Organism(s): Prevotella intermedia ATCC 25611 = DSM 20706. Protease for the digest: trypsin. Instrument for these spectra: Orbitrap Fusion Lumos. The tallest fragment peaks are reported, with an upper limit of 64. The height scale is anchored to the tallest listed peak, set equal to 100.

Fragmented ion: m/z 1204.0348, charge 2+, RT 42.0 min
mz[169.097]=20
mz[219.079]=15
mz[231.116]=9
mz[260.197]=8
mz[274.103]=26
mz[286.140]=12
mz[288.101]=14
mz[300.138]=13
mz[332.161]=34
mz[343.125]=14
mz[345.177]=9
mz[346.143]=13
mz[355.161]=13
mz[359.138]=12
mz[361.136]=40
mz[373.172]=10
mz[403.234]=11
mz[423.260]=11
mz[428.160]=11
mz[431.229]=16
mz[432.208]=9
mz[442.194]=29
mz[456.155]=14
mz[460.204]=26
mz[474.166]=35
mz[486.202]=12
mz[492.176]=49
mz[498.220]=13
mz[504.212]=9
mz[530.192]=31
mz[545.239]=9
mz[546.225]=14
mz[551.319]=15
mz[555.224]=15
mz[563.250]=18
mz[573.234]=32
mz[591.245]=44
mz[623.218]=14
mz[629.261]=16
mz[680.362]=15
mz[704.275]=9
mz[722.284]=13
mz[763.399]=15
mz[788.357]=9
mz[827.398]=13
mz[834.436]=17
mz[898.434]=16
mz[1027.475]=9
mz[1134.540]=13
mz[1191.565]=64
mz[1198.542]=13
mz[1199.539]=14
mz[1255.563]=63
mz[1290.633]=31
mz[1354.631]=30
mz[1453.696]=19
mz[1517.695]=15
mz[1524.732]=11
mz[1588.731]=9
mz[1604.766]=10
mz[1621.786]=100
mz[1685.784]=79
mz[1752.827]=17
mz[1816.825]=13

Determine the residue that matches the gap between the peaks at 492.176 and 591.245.
Measured gap 99.069 versus residue mass 99.068: a match to valine (V).

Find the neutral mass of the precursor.
The neutral mass is 2406.055 Da, from (m/z − 1.00728) × 2.

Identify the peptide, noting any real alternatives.
MSSADVMPAYVGGNEAM(+15.99)EQYLK
Confidence: 0.99

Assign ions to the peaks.
1621.79 y15-CH4SO, 1685.78 y15, 1191.57 y11-CH4SO, 1255.56 y11, 492.18 b5, 591.25 b6, 361.14 int. SSAD, 474.17 b5-H2O, 332.16 int. PAY, 573.23 b6-H2O, 1290.63 y12-CH4SO, 1354.63 y12, 274.10 int. SAD, 169.10 int. PA, 1453.70 y13-CH4SO, 563.25 a6, 1752.83 y16-CH4SO, 834.44 y7-CH4SO, 431.23 int. PAYV, 898.43 y7, 680.36 y5, 551.32 y4, 763.40 y6-CH4SO, 219.08 b2, 1517.70 y13, 1199.54 y10+i, 288.10 b3-H2O, 1198.54 y10, 1816.83 y16, 827.40 y6, 300.14 int. MPA, 346.14 int. DVM, 722.28 b7, 1134.54 y10-CH4SO, 286.14 int. ADV, 359.14 b4-H2O, 423.26 y3, 1524.73 y14-CH4SO, 373.17 int. SADV, 704.28 b7-H2O, 1588.73 y14, 231.12 int. VM, 1027.48 y8, 260.20 y2

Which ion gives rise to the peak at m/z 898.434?
The peak at m/z 898.434 comes from y7, that is, the last 7 residues (AMEQYLK), charge 1+.

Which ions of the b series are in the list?
b2, b5, b6 and b7.

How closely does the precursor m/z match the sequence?
Calculation gives m/z 1204.0344, hence an error of +0.4 ppm.